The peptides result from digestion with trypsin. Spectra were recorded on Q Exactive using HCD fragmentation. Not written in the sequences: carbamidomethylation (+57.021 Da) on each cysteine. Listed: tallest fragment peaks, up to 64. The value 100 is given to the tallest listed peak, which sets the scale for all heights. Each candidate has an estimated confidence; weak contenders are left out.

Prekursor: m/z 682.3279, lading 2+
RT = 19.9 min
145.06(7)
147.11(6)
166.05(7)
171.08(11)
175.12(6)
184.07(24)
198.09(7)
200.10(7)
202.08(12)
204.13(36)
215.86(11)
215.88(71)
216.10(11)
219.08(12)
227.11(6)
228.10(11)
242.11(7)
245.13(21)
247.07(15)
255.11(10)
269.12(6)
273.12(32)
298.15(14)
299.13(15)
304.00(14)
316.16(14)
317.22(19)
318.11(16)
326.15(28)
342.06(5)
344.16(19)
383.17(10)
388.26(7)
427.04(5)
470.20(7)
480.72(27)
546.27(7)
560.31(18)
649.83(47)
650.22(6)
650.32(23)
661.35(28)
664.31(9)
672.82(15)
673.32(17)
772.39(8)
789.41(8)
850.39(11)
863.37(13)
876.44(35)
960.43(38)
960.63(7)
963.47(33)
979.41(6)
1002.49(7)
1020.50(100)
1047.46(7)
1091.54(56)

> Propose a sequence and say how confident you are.
GSGAAGSSQTGDALGK (confidence 0.99)

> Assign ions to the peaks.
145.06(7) b2
147.11(6) y1
166.05(7) unassigned
171.08(11) unassigned
175.12(6) unassigned
184.07(24) b3-H2O
198.09(7) internal SQ-H2O
200.10(7) internal GAA
202.08(12) b3
204.13(36) y2
215.86(11) unassigned
215.88(71) unassigned
216.10(11) internal SQ
219.08(12) unassigned
227.11(6) unassigned
228.10(11) unassigned
242.11(7) unassigned
245.13(21) a4
247.07(15) unassigned
255.11(10) b4-H2O
269.12(6) unassigned
273.12(32) b4
298.15(14) unassigned
299.13(15) unassigned
304.00(14) unassigned
316.16(14) a5
317.22(19) y3
318.11(16) unassigned
326.15(28) b5-H2O
342.06(5) unassigned
344.16(19) b5
383.17(10) b6-H2O
388.26(7) y4
427.04(5) unassigned
470.20(7) b7-H2O
480.72(27) unassigned
546.27(7) y12++
560.31(18) y6
649.83(47) unassigned
650.22(6) unassigned
650.32(23) unassigned
661.35(28) y7
664.31(9) unassigned
672.82(15) unassigned
673.32(17) parent-H2O++
772.39(8) unassigned
789.41(8) y8
850.39(11) unassigned
863.37(13) unassigned
876.44(35) y9
960.43(38) unassigned
960.63(7) unassigned
963.47(33) y10
979.41(6) unassigned
1002.49(7) y11-H2O
1020.50(100) y11
1047.46(7) unassigned
1091.54(56) y12
Further peaks fit a co-eluting peptide: DMASPPSDSNESK [z=2] - b2 247.07, b3 318.11, y8 863.37, y9 960.43, y10 1047.46